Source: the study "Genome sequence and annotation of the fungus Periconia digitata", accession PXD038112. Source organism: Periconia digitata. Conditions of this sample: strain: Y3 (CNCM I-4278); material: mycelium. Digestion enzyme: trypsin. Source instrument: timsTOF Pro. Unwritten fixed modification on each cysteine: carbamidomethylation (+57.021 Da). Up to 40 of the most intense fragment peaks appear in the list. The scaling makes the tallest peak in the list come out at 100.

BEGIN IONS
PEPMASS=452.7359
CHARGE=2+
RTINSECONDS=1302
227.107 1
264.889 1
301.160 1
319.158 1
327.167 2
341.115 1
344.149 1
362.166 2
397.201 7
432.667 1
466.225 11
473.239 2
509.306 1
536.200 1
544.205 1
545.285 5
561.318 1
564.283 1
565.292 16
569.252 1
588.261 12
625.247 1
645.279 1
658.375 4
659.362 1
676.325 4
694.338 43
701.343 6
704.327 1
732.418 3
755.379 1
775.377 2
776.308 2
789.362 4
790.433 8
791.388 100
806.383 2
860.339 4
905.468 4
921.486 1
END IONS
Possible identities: {"IPEVFDGK": "firm"}
Theoretical neutral mass: 903.4702 Da | Precursor error: -14.3 ppm | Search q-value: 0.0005 | Order not shown by the fragments: G7-K8
Ion assignments: {"y(3)": 319.158, "internal VFD": 362.166, "y(4)": 466.225, "y(5)": 565.292, "internal PEVFD": 588.261, "internal PEVFDG": 645.279, "y(6)-H2O": 676.325, "y(6)": 694.338, "b(6)": 701.343, "y(7)": 791.388}